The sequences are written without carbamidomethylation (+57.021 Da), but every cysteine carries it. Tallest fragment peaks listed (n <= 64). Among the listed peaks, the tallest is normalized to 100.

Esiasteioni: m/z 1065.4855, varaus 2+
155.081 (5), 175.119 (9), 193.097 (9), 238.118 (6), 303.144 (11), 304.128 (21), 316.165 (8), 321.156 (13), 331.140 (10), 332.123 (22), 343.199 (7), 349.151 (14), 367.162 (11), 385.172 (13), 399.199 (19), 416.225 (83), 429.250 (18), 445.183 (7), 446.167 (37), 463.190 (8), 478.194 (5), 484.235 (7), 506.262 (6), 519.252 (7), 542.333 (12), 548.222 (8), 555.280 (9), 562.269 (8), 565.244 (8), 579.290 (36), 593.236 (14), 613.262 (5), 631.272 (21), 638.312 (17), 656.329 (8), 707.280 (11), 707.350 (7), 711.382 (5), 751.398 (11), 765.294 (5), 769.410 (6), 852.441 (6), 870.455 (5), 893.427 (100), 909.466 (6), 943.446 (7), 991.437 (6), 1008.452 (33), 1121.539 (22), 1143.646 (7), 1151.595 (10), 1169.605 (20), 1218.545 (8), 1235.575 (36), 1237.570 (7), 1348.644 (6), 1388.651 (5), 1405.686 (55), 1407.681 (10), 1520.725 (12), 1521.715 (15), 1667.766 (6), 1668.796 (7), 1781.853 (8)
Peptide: unassigned
Precursor neutral mass: 2128.956 Da

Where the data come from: Derived from Mus musculus. Experimental condition: strain: C57BL/6; material: knee joint cartilage; health: osteoarthritis (anterior cruciate ligament transection). The peptides result from digestion with trypsin. The instrument used was Q Exactive HF.